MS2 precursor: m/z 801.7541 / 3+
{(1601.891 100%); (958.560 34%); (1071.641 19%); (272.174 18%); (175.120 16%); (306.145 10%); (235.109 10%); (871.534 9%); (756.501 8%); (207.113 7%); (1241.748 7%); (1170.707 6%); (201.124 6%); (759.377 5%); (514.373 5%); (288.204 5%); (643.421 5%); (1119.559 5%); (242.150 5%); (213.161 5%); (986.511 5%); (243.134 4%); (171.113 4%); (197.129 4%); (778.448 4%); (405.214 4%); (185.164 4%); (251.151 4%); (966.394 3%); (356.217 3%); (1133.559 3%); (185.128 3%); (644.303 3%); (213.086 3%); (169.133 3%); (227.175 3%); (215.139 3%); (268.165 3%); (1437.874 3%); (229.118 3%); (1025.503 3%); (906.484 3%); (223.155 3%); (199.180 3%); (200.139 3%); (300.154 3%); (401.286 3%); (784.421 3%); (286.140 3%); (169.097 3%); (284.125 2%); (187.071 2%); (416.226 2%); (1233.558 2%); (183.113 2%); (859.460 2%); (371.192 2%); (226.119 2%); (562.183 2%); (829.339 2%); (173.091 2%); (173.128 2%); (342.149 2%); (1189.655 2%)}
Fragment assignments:
175.120,y1
288.204,y2
401.286,y3
514.373,y4
643.421,y5
756.501,y6
871.534,y7
958.560,y8
1071.641,y9
1170.707,y10
1241.748,y11
1437.874,y13
235.109,b2
306.145,b3
405.214,b4
966.394,b9
1233.558,b12
207.113,a2
268.165,internal PVA
356.217,internal LEL
Candidates, best first:
1. AYAVMEGEDPVAVLSDLELLLR - confident
Modified residues: none; Calculated monoisotopic mass: 2402.2403 Da; Explained intensity: 39%; Bonds covered: 15 of 21; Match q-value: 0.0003; Protein: Stage II sporulation protein E (SpoIIE) (SRIMR7_19095, A0ABY3Z1R6); Residues: 342-363; Taxon: Streptomyces rimosus; Precursor neutral mass: 2402.240 Da; Stretches of unproven order: A1-Y2, M5-D9, P10-V11

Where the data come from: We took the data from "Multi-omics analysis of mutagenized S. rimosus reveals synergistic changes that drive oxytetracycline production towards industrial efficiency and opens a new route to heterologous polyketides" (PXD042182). Material from Streptomyces rimosus subsp. rimosus was analysed. Proteins were digested with trypsin. Mass spectrometer used: Q Exactive HF. Charge deconvolution was applied to those fragments whose charge was readable.